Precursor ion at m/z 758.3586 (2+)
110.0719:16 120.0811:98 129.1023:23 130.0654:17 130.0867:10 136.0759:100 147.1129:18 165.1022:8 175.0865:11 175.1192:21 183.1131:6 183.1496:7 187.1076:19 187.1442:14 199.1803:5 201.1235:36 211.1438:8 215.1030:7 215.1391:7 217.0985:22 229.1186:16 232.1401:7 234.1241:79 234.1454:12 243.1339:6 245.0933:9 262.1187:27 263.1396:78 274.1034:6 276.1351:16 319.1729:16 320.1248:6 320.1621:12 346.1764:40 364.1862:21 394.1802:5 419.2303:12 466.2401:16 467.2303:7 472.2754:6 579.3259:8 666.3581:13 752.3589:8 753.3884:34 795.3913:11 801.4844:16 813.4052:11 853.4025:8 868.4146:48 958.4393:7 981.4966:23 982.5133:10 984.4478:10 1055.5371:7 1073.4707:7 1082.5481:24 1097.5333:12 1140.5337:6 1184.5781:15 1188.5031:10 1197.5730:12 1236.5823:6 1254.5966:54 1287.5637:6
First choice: NFGDTLDSSLFSGR (confidence 0.99)
Precursor error: +1.7 ppm; Explained intensity: 48%; Residues whose order the peaks leave open: N1-F2
Peak annotations:
110.0719 16 ?
120.0811 98 immonium F
129.1023 23 ?
130.0654 17 ?
130.0867 10 ?
136.0759 100 ?
147.1129 18 ?
165.1022 8 ?
175.0865 11 ?
175.1192 21 y1
183.1131 6 int SL-H2O
183.1496 7 ?
187.1076 19 ?
187.1442 14 int TL-CO
199.1803 5 ?
201.1235 36 int SL
211.1438 8 ?
215.1030 7 ?
215.1391 7 int TL
217.0985 22 ?
229.1186 16 int LD
232.1401 7 y2
234.1241 79 a2
234.1454 12 ?
243.1339 6 ?
245.0933 9 b2-NH3
262.1187 27 b2
263.1396 78 ?
274.1034 6 int GDT
276.1351 16 ?
319.1729 16 y3
320.1248 6 int FGD
320.1621 12 ?
346.1764 40 ?
364.1862 21 ?
394.1802 5 ?
419.2303 12 ?
466.2401 16 y4
467.2303 7 ?
472.2754 6 ?
579.3259 8 y5
666.3581 13 y6
752.3589 8 ?
753.3884 34 y7
795.3913 11 ?
801.4844 16 ?
813.4052 11 ?
853.4025 8 ?
868.4146 48 y8
958.4393 7 ?
981.4966 23 y9
982.5133 10 ?
984.4478 10 ?
1055.5371 7 ?
1073.4707 7 ?
1082.5481 24 y10
1097.5333 12 ?
1140.5337 6 ?
1184.5781 15 ?
1188.5031 10 ?
1197.5730 12 y11
1236.5823 6 y12-H2O
1254.5966 54 y12
1287.5637 6 ?

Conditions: The runs appear to be proteomic (1 µg total) injections of what may be sand samples, possibly extracted with acetic acid. They fall into two groups (e1 and e2) with three runs each. Apparently 1 µg total protein injected on a Q Exactive with a 12 cm column at room temperature; acetic acid may have been used in extraction. Proteins were proteolysed with trypsin. Ions fragmented via HCD.